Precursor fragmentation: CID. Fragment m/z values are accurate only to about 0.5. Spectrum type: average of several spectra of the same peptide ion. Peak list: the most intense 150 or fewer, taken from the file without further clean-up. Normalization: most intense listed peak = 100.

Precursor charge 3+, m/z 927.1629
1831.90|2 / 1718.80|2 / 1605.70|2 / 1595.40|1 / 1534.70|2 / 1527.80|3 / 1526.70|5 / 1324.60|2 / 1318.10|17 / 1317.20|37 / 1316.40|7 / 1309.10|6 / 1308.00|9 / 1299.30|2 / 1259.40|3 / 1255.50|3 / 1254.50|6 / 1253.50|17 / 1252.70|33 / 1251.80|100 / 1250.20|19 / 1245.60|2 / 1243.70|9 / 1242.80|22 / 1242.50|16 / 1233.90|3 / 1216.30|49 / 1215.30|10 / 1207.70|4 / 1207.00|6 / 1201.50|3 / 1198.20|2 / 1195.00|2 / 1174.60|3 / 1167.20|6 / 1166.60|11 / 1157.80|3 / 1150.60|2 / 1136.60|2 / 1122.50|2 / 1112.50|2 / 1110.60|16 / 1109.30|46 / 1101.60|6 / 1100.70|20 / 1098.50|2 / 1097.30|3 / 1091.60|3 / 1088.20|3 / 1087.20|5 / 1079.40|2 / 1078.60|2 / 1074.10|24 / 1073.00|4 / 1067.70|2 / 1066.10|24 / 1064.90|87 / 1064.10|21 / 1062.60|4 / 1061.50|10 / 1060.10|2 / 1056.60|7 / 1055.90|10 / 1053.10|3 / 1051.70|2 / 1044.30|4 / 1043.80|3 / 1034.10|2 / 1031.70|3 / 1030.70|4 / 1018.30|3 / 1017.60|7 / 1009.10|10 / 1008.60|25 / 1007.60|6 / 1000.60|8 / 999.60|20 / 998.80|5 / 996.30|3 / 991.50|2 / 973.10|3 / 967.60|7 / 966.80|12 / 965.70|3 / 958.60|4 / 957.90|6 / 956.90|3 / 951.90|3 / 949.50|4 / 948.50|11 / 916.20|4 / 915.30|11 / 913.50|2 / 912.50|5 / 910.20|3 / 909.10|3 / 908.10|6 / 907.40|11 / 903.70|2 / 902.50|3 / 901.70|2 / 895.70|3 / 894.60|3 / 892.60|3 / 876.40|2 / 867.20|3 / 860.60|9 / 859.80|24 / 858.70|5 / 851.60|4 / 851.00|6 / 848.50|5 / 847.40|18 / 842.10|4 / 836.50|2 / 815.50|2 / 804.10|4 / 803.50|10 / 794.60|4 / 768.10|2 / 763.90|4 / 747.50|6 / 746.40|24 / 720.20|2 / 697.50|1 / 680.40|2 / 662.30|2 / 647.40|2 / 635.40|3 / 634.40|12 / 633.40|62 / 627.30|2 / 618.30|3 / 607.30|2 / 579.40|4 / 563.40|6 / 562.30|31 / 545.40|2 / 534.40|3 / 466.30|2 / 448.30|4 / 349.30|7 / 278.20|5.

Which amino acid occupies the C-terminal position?
Lysine, symbol K.

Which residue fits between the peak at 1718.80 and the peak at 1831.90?
For a gap of 113.10, the match is leucine or isoleucine (L/I), with residue mass 113.08.

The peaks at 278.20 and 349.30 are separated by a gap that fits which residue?
The residue mass of alanine (A) is 71.04, which matches the gap of 71.10.

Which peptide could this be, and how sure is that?
MMACAVIFETRPALALITTIANVAMK [almost certain]

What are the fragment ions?
y2 278.20 | y3 349.30 | y4 448.30 | y5 562.30 | y6 633.40 | y7 746.40 | y8 847.40 | y9 948.50 | y10 1061.50 | y11 1174.60 | y15++ 763.90 | y16++ 842.10 | y17++ 892.60 | y19++ 1030.70 | y20++ 1087.20 | y21++ 1136.60 | y24++ 1259.40 | b6 607.30 | b7 720.20 | b9 996.30 | b14 1534.70 | b15 1605.70 | b15++ 803.50 | b16 1718.80 | b16++ 859.80 | b17 1831.90 | b18++ 966.80 | b19++ 1017.60 | b20++ 1074.10 | b21++ 1109.30 | b22++ 1166.60 | b23++ 1216.30 | b24++ 1251.80 | b25++ 1317.20 | y24-H2O++ 1250.20 | b17-H2O++ 907.40 | b19-H2O++ 1008.60 | b21-H2O++ 1100.70 | b24-H2O++ 1242.80 | y5 isotope 563.40 | y6 isotope 634.40 | y7 isotope 747.50 | y8 isotope 848.50 | y9 isotope 949.50 | y10 isotope 1062.60

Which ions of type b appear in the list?
b6, b7, b9, b14, b15, b16, b17, b18, b19, b20, b21, b22, b23, b24 and b25.

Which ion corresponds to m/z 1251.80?
m/z 1251.80 is due to b24++, that is, the first 24 residues (MMACAVIFETRPALALITTIANVA), charge 2+.